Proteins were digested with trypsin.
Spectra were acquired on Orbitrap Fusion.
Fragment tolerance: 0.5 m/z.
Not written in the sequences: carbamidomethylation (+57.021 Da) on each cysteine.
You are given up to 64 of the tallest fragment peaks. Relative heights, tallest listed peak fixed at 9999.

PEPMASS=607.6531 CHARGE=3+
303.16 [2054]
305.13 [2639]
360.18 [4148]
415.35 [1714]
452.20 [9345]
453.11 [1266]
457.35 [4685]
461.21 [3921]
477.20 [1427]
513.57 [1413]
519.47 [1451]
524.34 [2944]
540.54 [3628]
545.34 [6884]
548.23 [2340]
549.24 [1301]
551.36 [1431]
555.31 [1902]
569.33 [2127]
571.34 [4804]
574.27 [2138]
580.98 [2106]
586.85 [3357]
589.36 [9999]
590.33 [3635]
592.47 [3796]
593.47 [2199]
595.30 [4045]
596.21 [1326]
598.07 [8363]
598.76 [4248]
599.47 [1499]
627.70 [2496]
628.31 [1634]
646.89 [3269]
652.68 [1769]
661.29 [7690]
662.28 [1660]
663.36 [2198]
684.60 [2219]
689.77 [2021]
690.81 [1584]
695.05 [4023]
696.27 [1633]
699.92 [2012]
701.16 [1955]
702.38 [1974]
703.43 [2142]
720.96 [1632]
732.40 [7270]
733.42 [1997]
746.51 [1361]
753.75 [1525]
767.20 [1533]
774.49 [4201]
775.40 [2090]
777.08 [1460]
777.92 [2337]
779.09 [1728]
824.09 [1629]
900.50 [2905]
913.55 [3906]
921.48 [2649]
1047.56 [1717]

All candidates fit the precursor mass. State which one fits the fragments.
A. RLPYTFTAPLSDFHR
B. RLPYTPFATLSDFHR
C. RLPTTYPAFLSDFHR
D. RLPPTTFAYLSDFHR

C, that is, RLPTTYPAFLSDFHR. Matched b and y fragment ions: 8 for A, 8 for B, 14 for C and 8 for D.

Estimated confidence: 99%
Annotated peaks: 452.20 (y(11)^3 or y(7)-H2O^2), 661.29 (y(5)), 732.40 (b(6)), 545.34 (y(9)^2), 774.49 (y(6)), 461.21 (y(7)^2), 524.34 (b(9)^2), 900.50 (b(8)), 921.48 (y(7)), 574.27 (y(4)), 569.33 (b(5)), 580.98 (b(10)^2), 775.40 (y(6) 13C), 733.42 (b(6) 13C), 1047.56 (b(9)), 415.35 (b(7)^2), 662.28 (y(5) 13C), 824.09 (b(14)^2 or y(14)-H2O^2), 551.36 (b(5)-H2O), 746.51 (b(13)-H2O^2)